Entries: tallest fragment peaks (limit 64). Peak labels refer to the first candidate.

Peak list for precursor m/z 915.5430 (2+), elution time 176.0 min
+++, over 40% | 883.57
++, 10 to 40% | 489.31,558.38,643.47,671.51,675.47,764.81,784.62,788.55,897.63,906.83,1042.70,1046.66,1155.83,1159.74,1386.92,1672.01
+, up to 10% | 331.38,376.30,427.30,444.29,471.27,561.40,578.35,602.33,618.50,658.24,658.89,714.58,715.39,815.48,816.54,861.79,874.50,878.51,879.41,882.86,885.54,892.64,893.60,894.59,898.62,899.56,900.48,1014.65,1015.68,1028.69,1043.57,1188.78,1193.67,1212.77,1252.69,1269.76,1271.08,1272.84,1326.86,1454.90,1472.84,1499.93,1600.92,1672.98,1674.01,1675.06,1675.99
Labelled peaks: 376.30 [y1] | 561.40 [y3] | 618.50 [y4] | 675.47 [y5] | 788.55 [y6] | 1046.66 [y8] | 1159.74 [y9] | 1272.84 [y10] | 1386.92 [y11] | 1499.93 [y12] | 331.38 [b1] | 444.29 [b2] | 558.38 [b3] | 671.51 [b4] | 784.62 [b5] | 1042.70 [b7] | 1155.83 [b8] | 1212.77 [b9] | 1269.76 [b10] | 1326.86 [b11] | 1454.90 [b12] | 899.56 [y7-H2O] | 1028.69 [y8-H2O] | 1252.69 [b10-NH3] | 643.47 [a4] | 1014.65 [a7] | 906.83 [parent-H2O²⁺] | 1043.57 [b7 13C]
Plausible peptides:
- [+229.1629]-TLNILEEIGGGQK[+229.1629] (confidence 0.99)
Modifications: a TMT 6/10/11-plex tag on the N-terminus and a TMT 6/10/11-plex tag on K13 | Chemical formula: C75[13C]8H142N18[15N]2O25 | Theoretical neutral mass: 1829.0664 Da | Intensity explained: 52% | Bond coverage: 11 of 12 | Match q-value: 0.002 | Protein's organism: Homo sapiens | Observed mass: 1829.071 Da | Order not fixed by the main ion series: none

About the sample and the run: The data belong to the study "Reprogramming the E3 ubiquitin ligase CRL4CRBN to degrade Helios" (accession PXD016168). The specimen is from Homo sapiens. Sample conditions: run type: fraction series; strain: Jurkat; material: cells; health: T-cell acute lymphoblastic leukemia cell line; time: 4 hours; tmt channels: vehicle (DMSO) x3, ALV1 1 µM, ALV2 1 µM; fraction: 11. Proteins were digested with trypsin. Peptides were fragmented with CID and the spectra were recorded on Orbitrap Fusion Lumos. The fragment scans are low resolution (about ±0.5 m/z).